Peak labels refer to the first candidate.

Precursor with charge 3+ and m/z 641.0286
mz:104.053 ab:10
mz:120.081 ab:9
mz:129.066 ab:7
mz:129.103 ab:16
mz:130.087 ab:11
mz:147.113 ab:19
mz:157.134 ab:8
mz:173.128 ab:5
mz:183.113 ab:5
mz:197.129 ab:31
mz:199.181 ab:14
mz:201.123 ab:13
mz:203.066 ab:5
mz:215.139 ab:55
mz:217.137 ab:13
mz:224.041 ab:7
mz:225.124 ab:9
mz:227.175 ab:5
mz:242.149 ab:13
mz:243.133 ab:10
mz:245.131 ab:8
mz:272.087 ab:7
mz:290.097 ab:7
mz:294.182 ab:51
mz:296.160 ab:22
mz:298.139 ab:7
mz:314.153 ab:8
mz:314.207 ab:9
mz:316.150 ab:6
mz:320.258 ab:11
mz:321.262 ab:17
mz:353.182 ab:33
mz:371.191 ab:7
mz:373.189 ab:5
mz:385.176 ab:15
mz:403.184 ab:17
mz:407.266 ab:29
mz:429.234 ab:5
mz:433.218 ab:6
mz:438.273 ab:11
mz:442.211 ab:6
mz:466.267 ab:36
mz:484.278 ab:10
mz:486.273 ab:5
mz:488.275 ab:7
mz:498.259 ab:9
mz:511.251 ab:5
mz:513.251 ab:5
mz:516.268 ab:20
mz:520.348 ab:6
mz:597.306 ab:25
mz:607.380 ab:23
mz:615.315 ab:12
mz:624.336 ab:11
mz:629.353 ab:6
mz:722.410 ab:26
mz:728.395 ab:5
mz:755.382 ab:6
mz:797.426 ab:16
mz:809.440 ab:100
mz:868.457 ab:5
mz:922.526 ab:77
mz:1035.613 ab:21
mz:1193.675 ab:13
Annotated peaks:
| m/z | ion |
|---|---|
| 147.113 | y1 |
| 294.182 | y2 |
| 407.266 | y3 |
| 520.348 | y4 |
| 607.380 | y5 |
| 722.410 | y6 |
| 809.440 | y7 |
| 922.526 | y8 |
| 1035.613 | y9 |
| 1193.675 | y11 |
| 243.133 | b2 |
| 371.191 | b4 |
| 484.278 | b5 |
| 615.315 | b6 |
| 728.395 | b7 |
| 129.103 | y1-H2O |
| 130.087 | y1-NH3 |
| 225.124 | b2-H2O |
| 296.160 | b3-H2O |
| 353.182 | b4-H2O |
| 466.267 | b5-H2O |
| 597.306 | b6-H2O |
| 797.426 | b8-H2O |
| 868.457 | b9-H2O |
| 215.139 | a2 |
| 129.066 | int. AG |
| 173.128 | int. LS-CO |
| 183.113 | int. LS-H2O |
| 199.181 | int. II-CO |
| 201.123 | int. LS |
| 203.066 | int. SD |
| 217.137 | int. LM-CO |
| 227.175 | int. II |
| 242.149 | int. IAG |
| 245.131 | int. LM |
| 272.087 | int. SDS-H2O |
| 290.097 | int. SDS |
| 298.139 | int. ISD-H2O |
| 314.207 | int. IIS |
| 316.150 | int. ISD |
| 373.189 | int. AGLM |
| 403.184 | int. ISDS |
| 429.234 | int. IISD |
| 104.053 | imm(M) |
| 120.081 | imm(F) |
Candidate peptides: {"EIAGLMLSAIISDSLLFK": "99%"}
Chemical formula: C88H149N19O26S
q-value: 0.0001
Measured neutral mass: 1920.064 Da
Order not shown by the fragments: E1-I2, A3-G4, S8-A9

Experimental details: Organism(s): Bacillus subtilis subsp. subtilis str. 168. Sample details: strain: 168. The proteins were cleaved with trypsin. MS used: Q Exactive.